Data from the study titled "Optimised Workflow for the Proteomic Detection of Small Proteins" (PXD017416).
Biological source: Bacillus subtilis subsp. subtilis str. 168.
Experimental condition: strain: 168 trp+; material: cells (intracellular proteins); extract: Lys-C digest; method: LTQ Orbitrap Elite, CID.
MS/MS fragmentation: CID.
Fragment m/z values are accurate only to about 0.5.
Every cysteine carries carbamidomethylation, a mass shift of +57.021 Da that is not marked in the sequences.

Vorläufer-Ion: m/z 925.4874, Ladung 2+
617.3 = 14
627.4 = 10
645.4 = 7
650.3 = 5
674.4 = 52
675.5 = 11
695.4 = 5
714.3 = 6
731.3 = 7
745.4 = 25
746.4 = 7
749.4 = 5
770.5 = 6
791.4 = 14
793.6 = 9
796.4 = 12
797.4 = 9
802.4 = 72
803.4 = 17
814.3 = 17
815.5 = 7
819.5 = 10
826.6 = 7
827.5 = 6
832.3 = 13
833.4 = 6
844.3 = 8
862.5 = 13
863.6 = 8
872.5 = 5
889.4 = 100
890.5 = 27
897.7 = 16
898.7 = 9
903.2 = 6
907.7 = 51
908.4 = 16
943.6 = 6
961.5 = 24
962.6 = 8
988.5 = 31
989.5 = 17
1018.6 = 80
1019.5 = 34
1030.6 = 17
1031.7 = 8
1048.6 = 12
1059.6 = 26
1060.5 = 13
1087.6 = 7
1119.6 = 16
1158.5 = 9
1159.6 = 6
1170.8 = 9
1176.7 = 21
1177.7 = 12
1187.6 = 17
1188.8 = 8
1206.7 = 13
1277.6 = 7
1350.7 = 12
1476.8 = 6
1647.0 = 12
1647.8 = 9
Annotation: -
Sequence: unassigned